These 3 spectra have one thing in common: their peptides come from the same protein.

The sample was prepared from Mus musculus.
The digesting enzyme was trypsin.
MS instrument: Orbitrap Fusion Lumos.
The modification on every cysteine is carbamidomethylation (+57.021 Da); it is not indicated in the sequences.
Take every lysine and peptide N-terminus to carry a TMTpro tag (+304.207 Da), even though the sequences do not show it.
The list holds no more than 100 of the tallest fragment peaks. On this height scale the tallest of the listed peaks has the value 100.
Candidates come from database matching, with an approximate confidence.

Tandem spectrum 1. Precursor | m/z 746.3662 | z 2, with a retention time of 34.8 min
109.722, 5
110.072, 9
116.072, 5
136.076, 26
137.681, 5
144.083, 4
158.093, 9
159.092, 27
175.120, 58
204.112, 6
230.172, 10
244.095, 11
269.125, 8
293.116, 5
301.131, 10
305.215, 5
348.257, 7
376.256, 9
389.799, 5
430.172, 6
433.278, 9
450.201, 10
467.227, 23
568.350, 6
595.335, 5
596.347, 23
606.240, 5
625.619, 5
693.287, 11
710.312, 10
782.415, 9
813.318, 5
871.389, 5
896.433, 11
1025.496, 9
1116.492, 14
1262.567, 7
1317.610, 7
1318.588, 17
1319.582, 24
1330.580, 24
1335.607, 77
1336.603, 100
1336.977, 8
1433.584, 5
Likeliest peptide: AGYWNEYER (firm, 99%)
Peak annotations: 136.08 -> imm(Y), 158.09 -> y1-NH3, 159.09 -> imm(W), 175.12 -> y1, 244.10 -> int. NE, 293.12 -> int. EY, 301.13 -> int. WN, 305.22 -> tag ion, 348.26 -> a1, 376.26 -> b1, 430.17 -> int. WNE, 433.28 -> b2, 450.20 -> y3-NH3, 467.23 -> y3, 568.35 -> a3, 596.35 -> b3, 693.29 -> y5-NH3, 710.31 -> y5, 782.42 -> b4, 1025.50 -> b6, 1116.49 -> y8, 1317.61 -> b8

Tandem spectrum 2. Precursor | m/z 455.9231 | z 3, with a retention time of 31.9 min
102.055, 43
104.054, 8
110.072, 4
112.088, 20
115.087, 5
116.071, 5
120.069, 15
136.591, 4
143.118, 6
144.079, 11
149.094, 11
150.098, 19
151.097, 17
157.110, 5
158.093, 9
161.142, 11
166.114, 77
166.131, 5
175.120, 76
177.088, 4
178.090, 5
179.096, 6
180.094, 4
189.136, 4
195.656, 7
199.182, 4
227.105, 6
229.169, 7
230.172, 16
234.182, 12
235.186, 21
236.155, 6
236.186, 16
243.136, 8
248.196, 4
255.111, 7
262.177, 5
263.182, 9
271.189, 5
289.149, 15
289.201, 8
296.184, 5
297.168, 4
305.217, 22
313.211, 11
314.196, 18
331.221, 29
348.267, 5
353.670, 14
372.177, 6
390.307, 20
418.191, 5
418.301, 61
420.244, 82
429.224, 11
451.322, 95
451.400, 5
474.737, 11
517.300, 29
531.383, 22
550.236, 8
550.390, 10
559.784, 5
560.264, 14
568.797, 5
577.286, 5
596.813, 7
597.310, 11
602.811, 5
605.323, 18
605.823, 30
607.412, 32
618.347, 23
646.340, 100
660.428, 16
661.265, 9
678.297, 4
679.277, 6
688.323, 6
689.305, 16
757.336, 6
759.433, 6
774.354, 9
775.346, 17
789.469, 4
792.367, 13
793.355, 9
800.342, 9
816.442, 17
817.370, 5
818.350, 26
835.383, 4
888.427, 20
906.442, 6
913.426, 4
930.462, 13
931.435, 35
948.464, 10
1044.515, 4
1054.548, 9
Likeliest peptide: IIEEMDRR (firm, 99%)
Peak annotations: 102.06 -> imm(E), 104.05 -> imm(M), 112.09 -> imm(R-NH3), 157.11 -> y1-H2O, 158.09 -> y1-NH3, 166.11 -> y2^2+, 175.12 -> y1, 289.15 -> y4^2+, 305.22 -> tag ion, 313.21 -> y2-H2O, 314.20 -> y2-NH3, 331.22 -> y2, 353.67 -> y5^2+, 372.18 -> int. IEE, 390.31 -> a1, 418.19 -> y6^2+, 418.30 -> b1, 429.22 -> y3-NH3, 474.74 -> y7^2+, 531.38 -> b2, 560.26 -> y4-NH3, 577.29 -> y4, 660.43 -> b3, 688.32 -> y5-H2O, 689.31 -> y5-NH3, 789.47 -> b4, 817.37 -> y6-H2O, 818.35 -> y6-NH3, 835.38 -> y6, 931.44 -> y7-NH3, 948.46 -> y7

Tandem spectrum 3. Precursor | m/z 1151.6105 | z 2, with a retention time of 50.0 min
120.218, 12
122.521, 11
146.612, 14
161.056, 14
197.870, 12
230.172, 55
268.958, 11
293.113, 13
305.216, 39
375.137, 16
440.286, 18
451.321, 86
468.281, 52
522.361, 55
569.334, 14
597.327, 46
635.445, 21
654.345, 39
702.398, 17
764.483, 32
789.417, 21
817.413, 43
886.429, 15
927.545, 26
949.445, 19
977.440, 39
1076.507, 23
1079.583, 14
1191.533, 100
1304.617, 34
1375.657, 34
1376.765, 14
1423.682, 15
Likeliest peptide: YEGYCVDLAYEIAK (firm, 99%)
Peak annotations: 293.11 -> int. YE, 305.22 -> tag ion, 375.14 -> int. CVD, 440.29 -> a1, 451.32 -> y1, 468.28 -> b1, 522.36 -> y2, 569.33 -> a2, 597.33 -> b2, 635.45 -> y3, 654.35 -> b3, 764.48 -> y4, 789.42 -> a4, 817.41 -> b4, 927.55 -> y5, 949.45 -> a5, 977.44 -> b5, 1076.51 -> b6, 1191.53 -> b7, 1304.62 -> b8, 1375.66 -> b9

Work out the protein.
Glutamate receptor 3 (Gria3, Q9Z2W9).

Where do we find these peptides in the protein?
IIEEMDRR (199-206), AGYWNEYER (390-398), YEGYCVDLAYEIAK (445-458).

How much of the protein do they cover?
Sequence coverage: 31/888 residues, 3%.